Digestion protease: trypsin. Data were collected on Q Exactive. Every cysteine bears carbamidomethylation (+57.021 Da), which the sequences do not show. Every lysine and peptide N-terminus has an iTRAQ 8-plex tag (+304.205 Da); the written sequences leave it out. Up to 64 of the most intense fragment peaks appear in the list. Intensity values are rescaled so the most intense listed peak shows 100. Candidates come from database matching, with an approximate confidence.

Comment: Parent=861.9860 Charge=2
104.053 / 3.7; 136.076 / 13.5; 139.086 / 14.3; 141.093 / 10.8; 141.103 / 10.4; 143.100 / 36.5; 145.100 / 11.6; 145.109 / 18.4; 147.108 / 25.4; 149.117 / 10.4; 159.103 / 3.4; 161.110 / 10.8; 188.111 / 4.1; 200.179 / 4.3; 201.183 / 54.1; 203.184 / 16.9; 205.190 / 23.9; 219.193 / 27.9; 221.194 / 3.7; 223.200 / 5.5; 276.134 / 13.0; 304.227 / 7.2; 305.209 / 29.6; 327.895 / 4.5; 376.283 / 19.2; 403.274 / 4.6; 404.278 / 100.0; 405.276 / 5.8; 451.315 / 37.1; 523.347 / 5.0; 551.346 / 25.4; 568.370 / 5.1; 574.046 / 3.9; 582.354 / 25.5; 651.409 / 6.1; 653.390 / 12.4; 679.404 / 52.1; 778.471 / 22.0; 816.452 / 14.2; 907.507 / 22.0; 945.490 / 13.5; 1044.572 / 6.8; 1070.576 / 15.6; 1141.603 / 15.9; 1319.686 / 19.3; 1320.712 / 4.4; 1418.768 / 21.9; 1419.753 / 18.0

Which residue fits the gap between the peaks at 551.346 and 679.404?
The spacing comes out at 128.058. That corresponds to glutamine (Q), residue mass 128.059.

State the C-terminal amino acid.
Residue: lysine (K).

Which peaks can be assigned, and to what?
y1 +K 451.315; y2 +M 582.354; y3 +A 653.390; y4 +Y 816.452; y5 +E 945.490; y6 +V 1044.572; y8 +FQ 1319.686; b1 +V 404.278; b2 +F 551.346; b3 +Q 679.404; b4 +V 778.471; b5 +E 907.507; b6 +Y 1070.576; b7 +A 1141.603; a1 376.283; a2 523.347; a3 651.409; FQ internal 276.134; Imm-M 104.053; Imm-Y 136.076; tag ion 305.209

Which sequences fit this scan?
VFQVEYAMK
Reliability: 0.99

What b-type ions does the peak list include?
b1, b2, b3, b4, b5, b6 and b7.

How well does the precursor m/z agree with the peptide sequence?
m/z calculated: 861.9891. Resulting error: -3.6 ppm.

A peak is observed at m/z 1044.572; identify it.
m/z 1044.572 is y6: the last 6 residues (VEYAMK), charge 1+.